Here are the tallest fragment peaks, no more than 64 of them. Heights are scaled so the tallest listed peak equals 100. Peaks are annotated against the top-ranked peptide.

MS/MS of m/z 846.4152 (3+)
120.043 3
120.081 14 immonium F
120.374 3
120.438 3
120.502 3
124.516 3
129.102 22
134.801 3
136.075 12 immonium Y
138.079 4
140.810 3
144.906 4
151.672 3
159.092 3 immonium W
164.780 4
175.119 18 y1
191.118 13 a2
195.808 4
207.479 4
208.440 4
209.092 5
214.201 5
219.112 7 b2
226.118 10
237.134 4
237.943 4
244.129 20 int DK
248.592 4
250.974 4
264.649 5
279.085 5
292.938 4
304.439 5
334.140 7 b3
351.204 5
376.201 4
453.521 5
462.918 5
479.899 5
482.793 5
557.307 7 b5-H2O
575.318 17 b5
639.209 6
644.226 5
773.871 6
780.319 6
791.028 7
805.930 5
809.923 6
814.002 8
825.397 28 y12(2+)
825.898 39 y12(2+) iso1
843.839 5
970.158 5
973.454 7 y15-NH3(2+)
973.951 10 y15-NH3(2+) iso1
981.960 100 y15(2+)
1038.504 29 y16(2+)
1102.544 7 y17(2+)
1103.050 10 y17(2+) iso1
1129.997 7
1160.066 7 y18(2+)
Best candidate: FADKLPSEPRENIVYQC(+57.02)WER
How sure: 90%
Lower-ranked matches: n/a
Elemental formula: C113H169N31O34S | Precursor mass error: +2.7 ppm | Matched intensity: 62% | Backbone bonds with an ion: 6 of 19 | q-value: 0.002 | Protein match: Homoserine kinase (thrB, Q8XA82) | Protein positions: 52-71 | Species: Escherichia coli | Neutral mass: 2536.224 Da | Residues the ladder does not order: F1-A2, P6-E8, P9-E19

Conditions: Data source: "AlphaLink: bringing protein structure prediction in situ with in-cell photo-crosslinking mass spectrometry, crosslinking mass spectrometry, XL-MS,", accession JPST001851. Biological source: Escherichia coli. Sample conditions: run type: fraction series; strain: K12; material: cells; treatment: photo-leucine labelling and in-cell UV crosslinking; dose: 0.75 mM photo-leucine; time: 22 h growth; medium: M9 minimal medium with 0.2% glucose; extract: membrane fraction, crosslinked peptides enriched by SCX and SEC; fraction: SCX20_SEC10. The enzyme used for digestion was trypsin. Run on Orbitrap Fusion Lumos.